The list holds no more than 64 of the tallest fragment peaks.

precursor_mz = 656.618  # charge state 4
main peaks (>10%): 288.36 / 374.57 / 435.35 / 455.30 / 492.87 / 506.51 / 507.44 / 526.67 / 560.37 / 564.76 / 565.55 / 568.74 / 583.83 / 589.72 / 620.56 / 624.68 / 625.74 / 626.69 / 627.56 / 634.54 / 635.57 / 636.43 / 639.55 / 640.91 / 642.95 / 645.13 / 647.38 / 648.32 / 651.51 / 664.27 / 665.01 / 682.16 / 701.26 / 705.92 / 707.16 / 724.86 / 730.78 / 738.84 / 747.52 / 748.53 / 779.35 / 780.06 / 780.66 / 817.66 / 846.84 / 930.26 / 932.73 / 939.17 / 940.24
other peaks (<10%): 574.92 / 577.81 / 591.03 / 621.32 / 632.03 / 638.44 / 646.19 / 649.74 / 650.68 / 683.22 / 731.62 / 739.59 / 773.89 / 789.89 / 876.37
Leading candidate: [TMT6plex]-K[TMT6plex]IHNANPELTDGQIQAM[Oxidation]LR - 95%
Explained intensity: 44% | Bonds covered: 8 of 18 | Protein: Acetyl-CoA carboxylase 1 (Acaca, Q5SWU9) | Protein's organism: Mus musculus | Observed mass: 2622.443 Da
Fragment ions: y2+ at 288.36, y6++ at 374.57, y3+ at 435.35, y4+ at 506.51, y4+ 13C at 507.44, y10++ at 574.92, b13+++ at 626.69, y5+ at 634.54, y5+ 13C at 635.57, b8++ at 682.16, b15+++ at 707.16, b16+++ at 730.78, b9++ at 738.84, y6+ at 747.52, y6+ 13C at 748.53, b11++ at 846.84, y8+ at 932.73, b13++ at 939.17

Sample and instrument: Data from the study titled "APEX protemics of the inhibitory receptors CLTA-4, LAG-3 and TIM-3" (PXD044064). The specimen is from Mus musculus. Conditions of this sample: strain: CL4 TCR transgenic BALB/c; material: CD8+ cytotoxic T cells; medium: IL-2 medium; extract: streptavidin pull-down of APEX2 biotinylated proteins. The digestion used trypsin. Instrument: Orbitrap Fusion (fragmentation by CID). The fragment scans are low resolution (about ±0.5 m/z).